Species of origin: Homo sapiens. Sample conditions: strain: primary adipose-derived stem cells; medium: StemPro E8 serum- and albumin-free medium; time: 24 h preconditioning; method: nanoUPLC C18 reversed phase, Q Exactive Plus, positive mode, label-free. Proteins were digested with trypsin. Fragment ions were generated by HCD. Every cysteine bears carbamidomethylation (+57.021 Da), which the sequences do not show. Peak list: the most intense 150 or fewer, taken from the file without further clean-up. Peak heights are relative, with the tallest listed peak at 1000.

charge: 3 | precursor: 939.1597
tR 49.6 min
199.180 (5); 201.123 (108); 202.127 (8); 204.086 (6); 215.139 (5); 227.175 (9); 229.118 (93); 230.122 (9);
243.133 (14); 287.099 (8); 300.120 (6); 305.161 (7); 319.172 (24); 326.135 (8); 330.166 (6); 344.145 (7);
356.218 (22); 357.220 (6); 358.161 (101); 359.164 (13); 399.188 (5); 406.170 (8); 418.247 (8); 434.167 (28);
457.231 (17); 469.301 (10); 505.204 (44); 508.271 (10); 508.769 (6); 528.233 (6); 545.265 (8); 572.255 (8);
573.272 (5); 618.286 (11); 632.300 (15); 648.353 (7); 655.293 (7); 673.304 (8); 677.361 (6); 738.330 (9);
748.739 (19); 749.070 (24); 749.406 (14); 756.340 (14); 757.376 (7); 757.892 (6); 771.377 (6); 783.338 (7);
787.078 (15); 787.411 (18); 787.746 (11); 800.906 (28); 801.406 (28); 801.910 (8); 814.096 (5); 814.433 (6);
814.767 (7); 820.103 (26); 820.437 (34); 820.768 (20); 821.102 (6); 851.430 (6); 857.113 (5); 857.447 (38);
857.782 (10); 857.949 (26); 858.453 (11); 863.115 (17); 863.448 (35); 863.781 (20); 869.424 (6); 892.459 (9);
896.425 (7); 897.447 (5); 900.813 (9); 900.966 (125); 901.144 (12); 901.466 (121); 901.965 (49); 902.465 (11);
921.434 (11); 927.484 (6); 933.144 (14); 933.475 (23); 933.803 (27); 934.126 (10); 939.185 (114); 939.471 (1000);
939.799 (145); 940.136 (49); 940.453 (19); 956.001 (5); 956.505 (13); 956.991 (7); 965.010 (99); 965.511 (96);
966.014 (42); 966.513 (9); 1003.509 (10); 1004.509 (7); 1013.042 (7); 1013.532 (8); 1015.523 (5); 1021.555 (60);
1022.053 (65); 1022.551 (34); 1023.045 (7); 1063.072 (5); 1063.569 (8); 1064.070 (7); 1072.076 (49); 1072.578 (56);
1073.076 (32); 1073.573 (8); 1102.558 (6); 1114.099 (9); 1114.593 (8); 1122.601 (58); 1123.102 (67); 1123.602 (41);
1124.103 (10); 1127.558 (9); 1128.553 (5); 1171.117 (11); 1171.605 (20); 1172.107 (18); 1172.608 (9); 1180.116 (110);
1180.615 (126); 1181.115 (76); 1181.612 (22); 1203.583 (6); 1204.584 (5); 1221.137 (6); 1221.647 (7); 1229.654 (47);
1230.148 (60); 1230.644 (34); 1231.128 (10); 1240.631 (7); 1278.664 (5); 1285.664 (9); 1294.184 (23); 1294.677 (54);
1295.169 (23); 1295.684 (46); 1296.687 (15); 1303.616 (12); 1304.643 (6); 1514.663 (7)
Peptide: DLEVDTTLKSLSQQIENIRSPEGSR, probability 0.90
Calculated mass: 2814.4359 Da
Precursor error: +7.6 ppm
Cleavages seen: 15 of 24
Measured neutral mass: 2814.457 Da
Order taken from the database: S12-E16, N17-R19, P21-E22, G23-R25
Labelled peaks: 201.123 = a2, 202.127 = a2 M+1, 215.139 = int. TL, 229.118 = b2, 230.122 = b2 M+1, 243.133 = int. LE, 319.172 = y3, 326.135 = int. EVD-H2O, 330.166 = a3, 344.145 = int. EVD, 358.161 = b3, 359.164 = b3 M+1, 457.231 = b4, 508.271 = b9++, 508.769 = b9++ M+1, 545.265 = y5, 572.255 = b5, 632.300 = y6, 655.293 = b6-H2O, 673.304 = b6, 756.340 = b7-H2O, 771.377 = y7-NH3, 800.906 = y14++, 801.406 = y14++ M+1, 801.910 = y14++ M+2, 820.103 = y22+++, 820.437 = y22+++ M+1, 820.768 = y22+++ M+2, 821.102 = y22+++ M+3, 857.447 = y15++, 857.949 = y15++ M+1, 858.453 = y15++ M+2, 863.115 = y23+++, 863.448 = y23+++ M+1, 863.781 = y23+++ M+2, 869.424 = b8-H2O, 892.459 = b16-NH3++, 900.813 = y24+++, 900.966 = b16++, 901.144 = y24+++ M+1, 901.466 = b16++ M+1, 901.965 = b16++ M+2, 902.465 = b16++ M+3, 933.144 = precursor-H2O+++, 933.475 = precursor-H2O+++ M+1, 933.803 = precursor-H2O+++ M+2, 956.001 = y17-H2O++, 956.505 = y17-NH3++, 965.010 = y17++, 965.511 = y17++ M+1, 966.014 = y17++ M+2, 966.513 = y17++ M+3, 1013.042 = y18-NH3++, 1015.523 = b9, 1021.555 = y18++, 1022.053 = y18++ M+1, 1022.551 = y18++ M+2, 1023.045 = y18++ M+3, 1063.072 = y19-H2O++, 1063.569 = y19-NH3++, 1064.070 = y19-NH3++ M+1, 1072.076 = y19++, 1072.578 = y19++ M+1, 1073.076 = y19++ M+2, 1073.573 = y19++ M+3, 1102.558 = b10, 1122.601 = y20++, 1123.102 = y20++ M+1, 1123.602 = y20++ M+2, 1124.103 = y20++ M+3, 1171.117 = y21-H2O++, 1171.605 = y21-NH3++, 1172.107 = y21-NH3++ M+1, 1172.608 = y21-NH3++ M+2, 1180.116 = y21++, 1180.615 = y21++ M+1, 1181.115 = y21++ M+2, 1181.612 = y21++ M+3, 1221.137 = y22-NH3++, 1221.647 = y22-NH3++ M+1, 1229.654 = y22++, 1230.148 = y22++ M+1, 1230.644 = y22++ M+2, 1240.631 = y11-NH3